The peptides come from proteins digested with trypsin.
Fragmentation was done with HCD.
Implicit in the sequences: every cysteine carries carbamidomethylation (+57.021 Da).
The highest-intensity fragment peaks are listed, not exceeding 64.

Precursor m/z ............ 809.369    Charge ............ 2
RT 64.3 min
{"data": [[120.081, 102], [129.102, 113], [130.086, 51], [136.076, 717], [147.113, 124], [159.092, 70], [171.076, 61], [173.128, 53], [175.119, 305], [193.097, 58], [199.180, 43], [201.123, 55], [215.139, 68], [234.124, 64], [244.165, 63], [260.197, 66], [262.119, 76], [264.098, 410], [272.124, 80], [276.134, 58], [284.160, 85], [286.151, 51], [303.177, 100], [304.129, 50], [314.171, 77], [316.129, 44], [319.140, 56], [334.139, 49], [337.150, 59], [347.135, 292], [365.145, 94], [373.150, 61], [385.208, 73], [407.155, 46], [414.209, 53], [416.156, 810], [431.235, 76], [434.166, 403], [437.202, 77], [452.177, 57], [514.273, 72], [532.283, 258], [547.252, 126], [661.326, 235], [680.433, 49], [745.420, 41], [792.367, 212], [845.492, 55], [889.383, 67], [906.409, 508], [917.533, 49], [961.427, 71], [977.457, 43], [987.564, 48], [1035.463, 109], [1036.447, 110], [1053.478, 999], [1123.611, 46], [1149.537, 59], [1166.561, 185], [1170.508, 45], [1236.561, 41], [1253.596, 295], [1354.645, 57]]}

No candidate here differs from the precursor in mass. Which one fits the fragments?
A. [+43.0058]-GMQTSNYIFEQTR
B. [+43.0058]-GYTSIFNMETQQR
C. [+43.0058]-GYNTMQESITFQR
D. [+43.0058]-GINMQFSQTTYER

Choice B ([+43.0058]-GYTSIFNMETQQR). Per candidate, the matched b and y ions number 1 for A, 14 for B, 4 for C and 1 for D.

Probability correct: 0.99
Fragment annotation:
imm F	120.081
imm Y	136.076
internal-SI-CO	173.128
y_1	175.119
internal-SI	201.123
internal-FN-CO	234.124
internal-FN	262.119
b_2	264.098
y_2-NH3	286.151
y_2	303.177
a_3	337.150
b_3-H2O	347.135
b_3	365.145
y_3-NH3	414.209
y_3	431.235
b_4-H2O	434.166
b_4	452.177
y_4-H2O	514.273
y_4	532.283
b_5-H2O	547.252
y_5	661.326
y_6	792.367
y_7-NH3	889.383
y_7	906.409
y_8-H2O	1035.463
y_8-NH3	1036.447
y_8	1053.478
y_9-NH3	1149.537
y_9	1166.561
y_10-NH3	1236.561
y_10	1253.596
y_11	1354.645